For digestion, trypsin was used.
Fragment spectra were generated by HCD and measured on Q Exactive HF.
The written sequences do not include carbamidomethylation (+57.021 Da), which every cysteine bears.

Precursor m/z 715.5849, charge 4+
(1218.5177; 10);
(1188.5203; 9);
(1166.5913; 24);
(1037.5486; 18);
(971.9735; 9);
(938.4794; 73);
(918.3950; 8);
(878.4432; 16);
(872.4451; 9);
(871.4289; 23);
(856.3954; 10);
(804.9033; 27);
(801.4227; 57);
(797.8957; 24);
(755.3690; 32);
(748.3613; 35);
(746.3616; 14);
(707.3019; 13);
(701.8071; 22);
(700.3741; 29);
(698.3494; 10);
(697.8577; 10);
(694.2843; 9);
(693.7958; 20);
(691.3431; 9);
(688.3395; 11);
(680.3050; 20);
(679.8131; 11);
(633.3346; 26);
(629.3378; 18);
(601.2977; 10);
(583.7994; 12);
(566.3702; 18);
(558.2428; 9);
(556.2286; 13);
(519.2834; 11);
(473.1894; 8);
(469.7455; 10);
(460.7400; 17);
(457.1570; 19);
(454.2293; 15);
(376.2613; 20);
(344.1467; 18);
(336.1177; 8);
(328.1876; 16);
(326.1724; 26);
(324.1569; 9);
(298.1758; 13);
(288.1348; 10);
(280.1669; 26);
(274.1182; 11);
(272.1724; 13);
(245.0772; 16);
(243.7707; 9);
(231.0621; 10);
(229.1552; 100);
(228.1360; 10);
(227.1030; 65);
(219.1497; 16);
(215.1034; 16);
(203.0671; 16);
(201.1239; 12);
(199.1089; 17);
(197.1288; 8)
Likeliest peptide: no reliable match